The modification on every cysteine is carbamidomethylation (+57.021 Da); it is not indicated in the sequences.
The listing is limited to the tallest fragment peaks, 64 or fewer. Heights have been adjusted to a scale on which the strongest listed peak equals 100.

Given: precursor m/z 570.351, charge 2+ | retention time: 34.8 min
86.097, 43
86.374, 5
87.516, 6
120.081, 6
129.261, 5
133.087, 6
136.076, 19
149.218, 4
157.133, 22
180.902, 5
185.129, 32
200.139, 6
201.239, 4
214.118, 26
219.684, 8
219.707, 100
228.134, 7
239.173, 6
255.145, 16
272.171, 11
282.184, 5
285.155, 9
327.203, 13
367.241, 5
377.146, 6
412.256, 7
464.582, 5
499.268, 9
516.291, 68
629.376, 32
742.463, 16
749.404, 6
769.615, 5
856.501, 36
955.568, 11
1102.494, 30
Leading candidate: LAVNLIPFPR
Match probability: 0.99
Elemental formula: C55H90N14O12 | Calculated monoisotopic mass: 1138.6863 Da | Intensity explained: 61% | Protein match: Tubulin beta chain (PF10_0084, Q7KQL5) | Species: Plasmodium falciparum
Peaks accounted for:
86.097, 43 imm. L/I
86.374, 5 n/a
87.516, 6 n/a
120.081, 6 imm. F
129.261, 5 n/a
133.087, 6 n/a
136.076, 19 n/a
149.218, 4 n/a
157.133, 22 a2
180.902, 5 n/a
185.129, 32 b2
200.139, 6 NL-CO internal
201.239, 4 n/a
214.118, 26 VN internal
219.684, 8 n/a
219.707, 100 n/a
228.134, 7 NL internal
239.173, 6 n/a
255.145, 16 y2-NH3
272.171, 11 y2
282.184, 5 n/a
285.155, 9 AVN internal
327.203, 13 VNL internal
367.241, 5 n/a
377.146, 6 n/a
412.256, 7 n/a
464.582, 5 n/a
499.268, 9 y4-NH3
516.291, 68 y4
629.376, 32 y5
742.463, 16 y6
749.404, 6 n/a
769.615, 5 n/a
856.501, 36 y7
955.568, 11 y8
1102.494, 30 n/a

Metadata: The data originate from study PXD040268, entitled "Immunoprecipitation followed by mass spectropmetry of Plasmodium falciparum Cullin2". Species: Plasmodium falciparum 3D7. Experimental condition: material: asexual blood-stage parasites (saponin-isolated); genotype: PfCullin-2-cDDHA knock-in (HA-tagged); treatment: bait PfCullin-2-HA; extract: anti-HA immunoprecipitate. Protein digestion was performed with trypsin. Instrument = Q Exactive HF; fragmentation = HCD.